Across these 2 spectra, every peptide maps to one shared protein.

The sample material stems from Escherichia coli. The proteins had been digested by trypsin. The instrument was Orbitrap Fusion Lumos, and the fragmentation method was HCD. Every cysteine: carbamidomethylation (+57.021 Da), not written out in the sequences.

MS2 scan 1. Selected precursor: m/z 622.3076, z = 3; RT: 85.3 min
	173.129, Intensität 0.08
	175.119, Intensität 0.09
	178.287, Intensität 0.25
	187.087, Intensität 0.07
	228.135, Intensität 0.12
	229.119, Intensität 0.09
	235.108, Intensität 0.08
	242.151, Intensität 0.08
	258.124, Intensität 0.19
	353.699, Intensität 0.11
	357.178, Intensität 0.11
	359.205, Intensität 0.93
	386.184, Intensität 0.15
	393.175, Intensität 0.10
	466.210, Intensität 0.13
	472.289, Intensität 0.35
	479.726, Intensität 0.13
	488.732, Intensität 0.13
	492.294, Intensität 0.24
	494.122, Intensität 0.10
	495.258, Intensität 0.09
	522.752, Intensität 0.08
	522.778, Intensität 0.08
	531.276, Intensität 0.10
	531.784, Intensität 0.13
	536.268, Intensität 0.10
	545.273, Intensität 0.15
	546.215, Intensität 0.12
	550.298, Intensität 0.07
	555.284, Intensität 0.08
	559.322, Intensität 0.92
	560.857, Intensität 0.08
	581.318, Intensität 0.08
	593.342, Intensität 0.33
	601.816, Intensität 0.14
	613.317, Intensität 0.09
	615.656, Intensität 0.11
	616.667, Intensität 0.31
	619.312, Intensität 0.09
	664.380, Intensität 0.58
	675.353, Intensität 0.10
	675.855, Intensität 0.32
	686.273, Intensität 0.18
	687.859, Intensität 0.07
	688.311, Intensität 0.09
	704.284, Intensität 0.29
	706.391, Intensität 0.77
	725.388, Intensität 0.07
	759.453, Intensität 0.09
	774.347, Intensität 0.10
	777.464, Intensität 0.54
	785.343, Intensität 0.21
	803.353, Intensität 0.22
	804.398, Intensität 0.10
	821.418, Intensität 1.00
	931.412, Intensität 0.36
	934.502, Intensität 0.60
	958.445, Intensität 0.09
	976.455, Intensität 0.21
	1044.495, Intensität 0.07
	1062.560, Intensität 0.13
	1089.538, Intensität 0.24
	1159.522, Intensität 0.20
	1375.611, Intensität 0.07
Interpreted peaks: 175.119 y1 +R | 359.205 y3 +PS | 472.289 y4 +L | 559.322 y5 +S | 706.391 y6 +F | 353.699 y6++ | 821.418 y7 +D | 934.502 y8 +L | 1062.560 y9 +Q | 531.784 y9++ | 581.318 y10++ +V | 804.398 y14++ | 258.124 b2 +AW | 386.184 b3 +Q | 546.215 b4 +C | 704.284 b6 +GT | 803.353 b7 +V | 931.412 b8 +Q | 1044.495 b9 +L | 1159.522 b10 +D | 228.135 y4-NH3++ | 522.778 y9-H2O++ | 686.273 b6-H2O | 785.343 b7-H2O | 1375.611 b12-H2O | 229.119 int LD | 235.108 int FS | 242.151 int QL | 357.178 int QLD
Top hit: AWQCGTVQLDFSLPSR
Probability: 0.99
Looks chimeric with: FYGHLEQTLLATGFIR (3+), giving 492.294 y4 | 593.342 y5 | 664.380 y6 | 777.464 y7 | 976.455 b8 | 1089.538 b9

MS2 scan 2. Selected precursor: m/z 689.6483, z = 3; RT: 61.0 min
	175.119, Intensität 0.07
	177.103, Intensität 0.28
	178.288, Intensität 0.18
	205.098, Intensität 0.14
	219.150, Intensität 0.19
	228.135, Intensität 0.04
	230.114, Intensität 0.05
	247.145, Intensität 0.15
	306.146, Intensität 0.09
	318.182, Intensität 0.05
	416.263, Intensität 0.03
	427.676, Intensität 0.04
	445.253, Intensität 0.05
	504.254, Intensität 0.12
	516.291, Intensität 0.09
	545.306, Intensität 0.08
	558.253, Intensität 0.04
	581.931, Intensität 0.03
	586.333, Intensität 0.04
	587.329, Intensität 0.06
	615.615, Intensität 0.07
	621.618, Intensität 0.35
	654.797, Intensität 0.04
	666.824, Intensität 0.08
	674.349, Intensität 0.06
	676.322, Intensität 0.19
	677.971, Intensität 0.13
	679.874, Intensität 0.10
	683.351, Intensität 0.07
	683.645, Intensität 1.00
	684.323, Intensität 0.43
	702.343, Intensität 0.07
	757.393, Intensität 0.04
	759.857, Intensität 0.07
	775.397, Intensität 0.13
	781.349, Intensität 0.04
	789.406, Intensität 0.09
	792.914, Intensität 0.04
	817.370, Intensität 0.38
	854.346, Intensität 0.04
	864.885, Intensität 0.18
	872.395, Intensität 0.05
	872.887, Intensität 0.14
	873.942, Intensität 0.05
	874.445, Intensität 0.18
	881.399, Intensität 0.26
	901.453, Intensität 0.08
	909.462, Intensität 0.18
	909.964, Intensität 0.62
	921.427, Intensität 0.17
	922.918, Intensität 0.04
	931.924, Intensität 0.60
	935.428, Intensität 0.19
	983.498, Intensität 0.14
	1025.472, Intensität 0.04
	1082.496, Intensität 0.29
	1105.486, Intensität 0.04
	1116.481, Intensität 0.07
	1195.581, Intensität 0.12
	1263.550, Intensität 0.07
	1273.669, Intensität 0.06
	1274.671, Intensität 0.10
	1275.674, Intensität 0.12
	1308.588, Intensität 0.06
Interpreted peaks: 175.119 y1 +R | 416.263 y3 +QI | 545.306 y4 +E | 674.349 y5 +E | 775.397 y6 +T | 935.428 y7 +C | 1082.496 y8 +F | 1195.581 y9 +I | 666.824 y10++ +H | 702.343 y11++ +A | 759.857 y12++ +D | 817.370 y13++ +D | 881.399 y14++ +Q | 931.924 y15++ +T | 621.618 y15+++ | 205.098 b2 +GF | 306.146 b3 +T | 757.393 y6-H2O | 872.395 y14-H2O++ | 872.887 y14-NH3++ | 922.918 y15-H2O++ | 854.346 b8-H2O | 427.676 b8-H2O++ | 177.103 a2 | 683.645 precursor-H2O+++ | 230.114 int TQ | 558.253 int HIFC
Top hit: GFTQDDAHIFCTEEQIR
Probability: 0.99
Looks chimeric with: QVLPAHDPDCFLCAGNVR (3+), giving 228.135 b2 | 445.253 y4 | 516.291 y5 | 676.322 y6 | 789.406 y7 | 1308.588 y11

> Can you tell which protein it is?
Threonine--tRNA ligase (thrS, Q8XE27).

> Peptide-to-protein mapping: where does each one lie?
GFTQDDAHIFCTEEQIR (378-394), AWQCGTVQLDFSLPSR (477-492).

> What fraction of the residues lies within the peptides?
Of 642 residues, they cover 33 (5%).